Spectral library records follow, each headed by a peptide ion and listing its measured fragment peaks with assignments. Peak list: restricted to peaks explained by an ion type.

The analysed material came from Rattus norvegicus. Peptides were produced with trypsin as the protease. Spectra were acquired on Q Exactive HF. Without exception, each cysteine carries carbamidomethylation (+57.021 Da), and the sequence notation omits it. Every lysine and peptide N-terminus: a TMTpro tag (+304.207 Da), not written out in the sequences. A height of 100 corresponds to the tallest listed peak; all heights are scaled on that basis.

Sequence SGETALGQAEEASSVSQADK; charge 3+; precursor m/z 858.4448
186.087(6%) <int. GQ>
201.087(12%) <int. AE>
216.098(4%) <int. SQ>
257.124(5%) <int. GQA>
259.093(7%) <int. EE>
299.172(6%) <int. LGQ>
312.119(5%) <int. AEE-H2O>
330.130(12%) <int. AEE>
386.167(5%) <int. GQAE>
451.320(29%) <y1>
566.347(40%) <y2>
578.311(10%) <b3>
637.384(44%) <y3>
679.358(17%) <b4>
722.402(4%) <a5>
732.385(19%) <b5-H2O>
747.432(4%) <y4-H2O>
748.416(6%) <y4-NH3>
750.396(92%) <b5>
765.443(18%) <y4>
852.475(75%) <y5>
863.480(100%) <b6>
920.501(45%) <b7>
951.544(16%) <y6>
1020.565(7%) <y7-H2O>
1030.549(4%) <b8-H2O>
1038.576(13%) <y7>
1048.560(59%) <b8>
1101.582(5%) <b9-H2O>
1119.597(75%) <b9>
1125.608(15%) <y8>
1196.645(8%) <y9>
1230.626(5%) <b10-H2O>
1248.640(23%) <b10>
1377.683(15%) <b11>
1448.721(8%) <b12>
Match probability: 99%

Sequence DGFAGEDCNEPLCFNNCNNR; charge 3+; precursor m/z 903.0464
175.119(6%) <y1>
183.149(16%) <int. PL-CO>
187.071(7%) <int. GE>
211.144(6%) <int. PL>
226.082(5%) <int. NE-H2O>
244.093(5%) <int. NE>
275.081(6%) <int. CN>
302.098(6%) <int. GED>
371.175(7%) <int. PLC>
403.205(6%) <y3>
420.241(11%) <b1>
477.263(7%) <b2>
563.236(10%) <y4>
596.337(9%) <a3>
624.332(36%) <b3>
667.374(5%) <a4>
677.279(15%) <y5>
695.369(55%) <b4>
752.390(25%) <b5>
774.295(7%) <y6-NH3>
791.321(29%) <y6>
853.438(5%) <a6>
881.432(28%) <b6>
921.363(7%) <y7-NH3>
938.390(37%) <y7>
996.460(33%) <b7>
1081.395(11%) <y8-NH3>
1098.421(55%) <y8>
1128.494(4%) <a8>
1156.491(10%) <b8>
1211.505(15%) <y9>
1270.534(10%) <b9>
1291.532(15%) <y10-NH3>
1308.558(100%) <y10>
1371.582(6%) <a10>
1399.576(39%) <b10>
1437.601(5%) <y11>
Match probability: 99%

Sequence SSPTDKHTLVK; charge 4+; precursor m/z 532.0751
110.071(100%) <imm(H)>
305.215(27%) <whole tag>
451.320(72%) <y1>
542.374(7%) <int. KH-CO>
550.389(68%) <y2>
570.369(13%) <int. KH>
663.473(47%) <y3>
764.521(39%) <y4>
792.407(40%) <b5>
883.571(11%) <y5-H2O>
1196.714(15%) <a6>
1224.710(79%) <b6>
1333.774(53%) <a7>
1361.769(31%) <b7>
1434.820(38%) <a8>
1444.805(34%) <b8-H2O>
1462.816(25%) <b8>
2125.283(14%) <prec>
Match probability: 99%

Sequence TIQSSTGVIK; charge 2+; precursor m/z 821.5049
305.214(5%) <whole tag>
378.267(2%) <a1>
406.262(15%) <b1>
451.320(20%) <y1>
491.352(3%) <a2>
501.336(2%) <b2-H2O>
519.346(9%) <b2>
564.404(13%) <y2>
619.409(2%) <a3>
647.405(12%) <b3>
663.473(3%) <y3>
720.494(9%) <y4>
734.437(9%) <b4>
803.454(3%) <b5-H2O>
904.506(2%) <b6-H2O>
908.574(6%) <y6>
922.517(5%) <b6>
961.525(3%) <b7-H2O>
979.538(10%) <b7>
995.606(10%) <y7>
1050.611(4%) <a8>
1078.607(18%) <b8>
1106.639(2%) <y8-NH3>
1123.665(8%) <y8>
1191.690(13%) <b9>
1236.749(7%) <y9>
1642.000(100%) <prec>
Match probability: 99%